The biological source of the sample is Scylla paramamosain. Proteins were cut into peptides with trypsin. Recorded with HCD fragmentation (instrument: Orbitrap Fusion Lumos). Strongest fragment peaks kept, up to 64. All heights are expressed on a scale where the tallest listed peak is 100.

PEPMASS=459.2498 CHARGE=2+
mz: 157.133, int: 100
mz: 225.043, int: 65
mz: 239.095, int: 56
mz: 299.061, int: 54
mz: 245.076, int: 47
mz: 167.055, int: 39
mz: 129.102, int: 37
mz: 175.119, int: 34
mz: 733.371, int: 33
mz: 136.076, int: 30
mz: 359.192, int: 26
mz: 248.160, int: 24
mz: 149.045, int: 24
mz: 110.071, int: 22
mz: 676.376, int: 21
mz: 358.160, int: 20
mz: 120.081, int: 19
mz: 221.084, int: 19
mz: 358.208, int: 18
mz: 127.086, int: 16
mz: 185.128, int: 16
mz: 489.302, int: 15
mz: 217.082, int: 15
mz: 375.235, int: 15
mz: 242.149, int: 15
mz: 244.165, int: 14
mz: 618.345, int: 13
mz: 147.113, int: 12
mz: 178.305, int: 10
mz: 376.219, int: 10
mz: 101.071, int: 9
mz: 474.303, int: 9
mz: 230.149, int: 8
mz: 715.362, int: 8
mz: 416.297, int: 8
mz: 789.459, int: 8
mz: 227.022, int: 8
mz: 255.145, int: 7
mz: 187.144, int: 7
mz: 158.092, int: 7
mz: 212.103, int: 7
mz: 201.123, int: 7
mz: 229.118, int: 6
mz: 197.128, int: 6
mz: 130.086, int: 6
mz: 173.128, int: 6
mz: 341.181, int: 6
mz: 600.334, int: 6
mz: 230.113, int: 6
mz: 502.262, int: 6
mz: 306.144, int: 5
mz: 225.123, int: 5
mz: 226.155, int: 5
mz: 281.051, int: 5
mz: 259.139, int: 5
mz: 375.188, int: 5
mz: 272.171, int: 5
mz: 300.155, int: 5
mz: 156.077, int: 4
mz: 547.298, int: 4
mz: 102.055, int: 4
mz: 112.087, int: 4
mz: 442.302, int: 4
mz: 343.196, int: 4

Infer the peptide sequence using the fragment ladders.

For precursor m/z 459.2498 and charge 2+: neutral mass 916.485 Da.

Reading from the C-terminal end, the y series starts at water plus a proton (19.018):
y1 147.113: +128.095 = K
y2 248.160: +101.047 = T
y3 376.219: +128.059 = Q
y4 489.302: +113.083 = L/I
y5 618.345: +129.043 = E
y6 733.371: +115.026 = D
What remains between the final y ion and the whole peptide (MH+)? 184.12 = a gap that may be A + L/I (this step gives no order)

b series | from N-terminus | start H+ (1.007):
b2 185.128: +184.121 = a gap that may be A + L/I (this step gives no order)
b3 300.155: +115.027 = D

What the steps support is [184.121 Da]DELQTK; they leave the rest open. L is written for L/I.

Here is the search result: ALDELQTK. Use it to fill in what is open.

Gap 184.121 -> AL (184.121)
Peptide mass: 916.487 Da (calculated).

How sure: near certain
Matched peaks: 101.071 imm Q | 102.055 imm E | 129.102 y1-H2O+ | 130.086 y1-NH3+ | 147.113 y1+ | 157.133 a2+ | 185.128 b2+ | 230.149 y2-H2O+ | 248.160 y2+ | 300.155 b3+ | 343.196 LQT internal | 358.160 LDE internal | 358.208 y3-H2O+ | 359.192 y3-NH3+ | 376.219 y3+ | 489.302 y4+ | 600.334 y5-H2O+ | 618.345 y5+ | 715.362 y6-H2O+ | 733.371 y6+